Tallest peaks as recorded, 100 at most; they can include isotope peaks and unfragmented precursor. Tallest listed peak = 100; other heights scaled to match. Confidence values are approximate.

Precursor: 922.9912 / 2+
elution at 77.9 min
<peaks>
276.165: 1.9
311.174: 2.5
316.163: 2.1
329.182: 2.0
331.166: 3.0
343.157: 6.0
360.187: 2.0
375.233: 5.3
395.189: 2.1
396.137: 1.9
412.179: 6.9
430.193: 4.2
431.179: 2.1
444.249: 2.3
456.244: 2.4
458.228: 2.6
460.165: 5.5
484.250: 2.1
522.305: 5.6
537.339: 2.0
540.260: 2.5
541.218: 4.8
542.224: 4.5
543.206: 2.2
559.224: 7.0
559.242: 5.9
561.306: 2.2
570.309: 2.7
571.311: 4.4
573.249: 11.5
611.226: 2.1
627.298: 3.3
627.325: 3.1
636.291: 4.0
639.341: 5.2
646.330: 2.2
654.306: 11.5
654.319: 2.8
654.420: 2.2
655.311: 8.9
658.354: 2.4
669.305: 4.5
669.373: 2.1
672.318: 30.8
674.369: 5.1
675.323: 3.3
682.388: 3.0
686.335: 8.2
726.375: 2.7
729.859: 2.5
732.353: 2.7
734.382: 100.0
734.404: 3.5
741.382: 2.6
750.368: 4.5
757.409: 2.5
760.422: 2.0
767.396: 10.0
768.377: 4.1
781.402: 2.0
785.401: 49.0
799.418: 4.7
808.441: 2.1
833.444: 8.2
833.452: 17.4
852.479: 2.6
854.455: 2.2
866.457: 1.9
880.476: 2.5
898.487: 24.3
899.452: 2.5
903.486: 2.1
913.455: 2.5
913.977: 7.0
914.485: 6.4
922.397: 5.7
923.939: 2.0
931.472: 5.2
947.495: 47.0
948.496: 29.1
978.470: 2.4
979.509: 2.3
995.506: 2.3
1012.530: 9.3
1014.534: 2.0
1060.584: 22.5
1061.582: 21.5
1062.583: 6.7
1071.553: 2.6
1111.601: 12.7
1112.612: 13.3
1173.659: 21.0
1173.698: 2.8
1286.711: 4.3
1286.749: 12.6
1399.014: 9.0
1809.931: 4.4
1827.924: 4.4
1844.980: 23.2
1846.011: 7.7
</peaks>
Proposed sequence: VDQSELILNVPDFVTR (confidence 99%)
Elemental formula: C82H133N21O27; Calculated monoisotopic mass: 1843.9680 Da; Bonds covered: 11 of 15; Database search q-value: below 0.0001; Protein match: Putative porin (SAMN05444388_11364, A0A1M5UA42); Order taken from the database: V1-Q3, P11-D12, T15-R16
Fragment assignments:
- y2, 276.17
- y3, 375.23
- y4, 522.31
- y6, 734.38
- y7, 833.45
- y8, 947.50
- y9, 1060.58
- y10, 1173.66
- y11, 1286.75
- b3, 343.16
- b4, 430.19
- b5, 559.24
- b6, 672.32
- b7, 785.40
- b8, 898.49
- b9, 1012.53
- b10, 1111.60
- b4-H2O, 412.18
- b5-H2O, 541.22
- b6-H2O, 654.31
- b7-H2O, 767.40
- b7-NH3, 768.38
- b8-H2O, 880.48
- b9-NH3, 995.51
- a7, 757.41
- precursor-H2O++, 913.98
- precursor, 1844.98
- int(QSEL), 458.23
- int(DQSE), 460.17
- b6-H2O iso1, 655.31
- precursor-H2O++ iso1, 914.49
- y8 iso1, 948.50
- y9 iso1, 1061.58
- y9 iso2, 1062.58
- b10 iso1, 1112.61

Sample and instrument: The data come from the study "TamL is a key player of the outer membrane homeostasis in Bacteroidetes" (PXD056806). The specimen is from Flavobacterium johnsoniae. Recorded for this sample: medium: CYE medium. The peptides result from digestion with trypsin. Instrument of acquisition: timsTOF Pro.